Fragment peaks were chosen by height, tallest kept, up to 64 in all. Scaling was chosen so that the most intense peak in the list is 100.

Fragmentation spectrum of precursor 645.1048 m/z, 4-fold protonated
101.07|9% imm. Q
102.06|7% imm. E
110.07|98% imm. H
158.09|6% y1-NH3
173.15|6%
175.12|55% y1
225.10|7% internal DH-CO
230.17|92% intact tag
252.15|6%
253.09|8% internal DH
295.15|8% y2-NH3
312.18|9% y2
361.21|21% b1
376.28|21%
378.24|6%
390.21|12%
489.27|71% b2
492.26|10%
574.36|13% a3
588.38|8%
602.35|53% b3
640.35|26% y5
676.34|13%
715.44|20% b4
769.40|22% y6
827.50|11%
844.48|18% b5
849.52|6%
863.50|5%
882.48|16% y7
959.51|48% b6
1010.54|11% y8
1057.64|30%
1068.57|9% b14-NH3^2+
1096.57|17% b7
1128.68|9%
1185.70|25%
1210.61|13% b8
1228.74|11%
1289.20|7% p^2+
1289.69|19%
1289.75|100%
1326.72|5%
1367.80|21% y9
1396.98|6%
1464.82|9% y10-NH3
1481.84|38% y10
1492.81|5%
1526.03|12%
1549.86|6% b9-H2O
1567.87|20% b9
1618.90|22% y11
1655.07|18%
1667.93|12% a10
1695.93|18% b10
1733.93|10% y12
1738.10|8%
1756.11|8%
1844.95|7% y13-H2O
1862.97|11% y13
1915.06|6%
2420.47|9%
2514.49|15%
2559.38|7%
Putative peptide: [TMT6plex]-MQILEDHNK[TMT6plex]QLESQLHR
Estimated confidence: high
Runners-up: -
Chemical formula: C105[13C]8H187N31[15N]2O33S
Precursor mass error: +0.1 ppm
Intensity explained: 68%
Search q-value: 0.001

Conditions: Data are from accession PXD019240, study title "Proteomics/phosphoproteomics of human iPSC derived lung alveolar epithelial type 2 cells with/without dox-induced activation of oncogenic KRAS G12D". The sample is from Homo sapiens. Recorded for this sample: strain: iPSC line with NKX2-1 GFP and SFTPC tdTomato reporters; material: iPSC-derived alveolar epithelial type 2 cells; genotype: doxycycline-inducible KRAS G12D in AAVS1; extract: whole proteome; tmt mix: doxycycline vs vehicle. Enzyme used for proteolysis: trypsin. Measurements were performed with Q Exactive HF-X as the instrument. The software merged each recognised isotope cluster into one peak at charge 1.